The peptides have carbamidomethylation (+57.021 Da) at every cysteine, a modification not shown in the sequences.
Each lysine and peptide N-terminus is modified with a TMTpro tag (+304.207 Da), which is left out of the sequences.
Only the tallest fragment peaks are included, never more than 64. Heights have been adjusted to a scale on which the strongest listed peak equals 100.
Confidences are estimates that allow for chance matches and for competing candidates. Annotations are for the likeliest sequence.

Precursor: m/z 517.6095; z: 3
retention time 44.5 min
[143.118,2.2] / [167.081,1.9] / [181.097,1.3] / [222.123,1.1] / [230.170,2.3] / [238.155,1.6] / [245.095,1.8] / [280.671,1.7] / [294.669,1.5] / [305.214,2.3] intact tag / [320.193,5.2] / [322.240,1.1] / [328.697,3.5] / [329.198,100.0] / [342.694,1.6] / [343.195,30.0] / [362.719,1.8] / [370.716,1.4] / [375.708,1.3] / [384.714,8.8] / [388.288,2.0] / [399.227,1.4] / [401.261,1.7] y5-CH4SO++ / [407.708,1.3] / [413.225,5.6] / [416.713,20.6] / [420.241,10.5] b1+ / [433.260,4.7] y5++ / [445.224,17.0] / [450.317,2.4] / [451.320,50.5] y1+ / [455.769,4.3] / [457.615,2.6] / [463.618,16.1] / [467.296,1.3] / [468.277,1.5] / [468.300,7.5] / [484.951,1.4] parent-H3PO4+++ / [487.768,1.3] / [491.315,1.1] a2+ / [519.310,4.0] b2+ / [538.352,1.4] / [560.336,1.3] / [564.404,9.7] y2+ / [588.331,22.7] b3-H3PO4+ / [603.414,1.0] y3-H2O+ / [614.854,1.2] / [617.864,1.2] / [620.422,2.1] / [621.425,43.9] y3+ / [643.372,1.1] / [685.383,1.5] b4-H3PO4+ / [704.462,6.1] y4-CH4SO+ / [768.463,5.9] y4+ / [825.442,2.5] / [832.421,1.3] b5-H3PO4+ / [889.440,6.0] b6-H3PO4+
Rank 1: DVS(ph)PM(ox)GLK
Estimated confidence: 0.99
Theoretical neutral mass: 1549.8072 Da | Intensity explained: 40% | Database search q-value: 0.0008 | Protein: Voltage-dependent calcium channel gamma-4 subunit (CACNG4, Q9UBN1) | Taxon: Homo sapiens | Neutral mass: 1549.807 Da | Order taken from the database: none

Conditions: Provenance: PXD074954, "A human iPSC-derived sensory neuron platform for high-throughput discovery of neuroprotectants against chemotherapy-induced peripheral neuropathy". The origin of the sample is Homo sapiens. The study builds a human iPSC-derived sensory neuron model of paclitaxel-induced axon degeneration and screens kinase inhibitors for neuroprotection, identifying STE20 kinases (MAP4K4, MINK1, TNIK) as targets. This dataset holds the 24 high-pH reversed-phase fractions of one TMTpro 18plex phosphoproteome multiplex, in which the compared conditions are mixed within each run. Conditions of this sample: run type: fraction series; extract: Fe-NTA phosphopeptide enrichment; fraction: 18. The protein sample was treated with trypsin for digestion. Data were collected with HCD fragmentation on Orbitrap Ascend.